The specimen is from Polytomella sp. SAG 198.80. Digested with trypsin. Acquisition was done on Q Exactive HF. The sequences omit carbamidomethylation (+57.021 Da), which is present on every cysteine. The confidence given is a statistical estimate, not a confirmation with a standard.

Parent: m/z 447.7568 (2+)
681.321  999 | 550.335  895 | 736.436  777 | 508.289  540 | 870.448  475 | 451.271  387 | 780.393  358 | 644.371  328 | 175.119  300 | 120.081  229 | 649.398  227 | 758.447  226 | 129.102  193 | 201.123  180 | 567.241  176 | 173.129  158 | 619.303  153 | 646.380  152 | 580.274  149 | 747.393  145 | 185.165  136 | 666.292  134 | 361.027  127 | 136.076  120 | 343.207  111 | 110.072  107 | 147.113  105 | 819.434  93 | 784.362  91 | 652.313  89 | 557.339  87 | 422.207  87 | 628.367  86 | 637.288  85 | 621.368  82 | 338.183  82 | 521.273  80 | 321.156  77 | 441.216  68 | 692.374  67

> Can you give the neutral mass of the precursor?
893.499 Da, where the mass equals 2 times (m/z − 1.00728).

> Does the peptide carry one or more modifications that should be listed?
None.

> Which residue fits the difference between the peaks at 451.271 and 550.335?
The observed gap, 99.064, agrees with the residue mass of valine (V), 99.068.

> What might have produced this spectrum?
GTSVVLYR
Match confidence: very strong

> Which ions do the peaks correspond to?
y1 = 175.119, y2 = 338.183, y3 = 451.271, y4 = 550.335, y5 = 649.398, y6 = 736.436, y2-NH3 = 321.156, Y immonium = 136.076

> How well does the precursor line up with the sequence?
Calc. m/z 447.7558, error +2.2 ppm.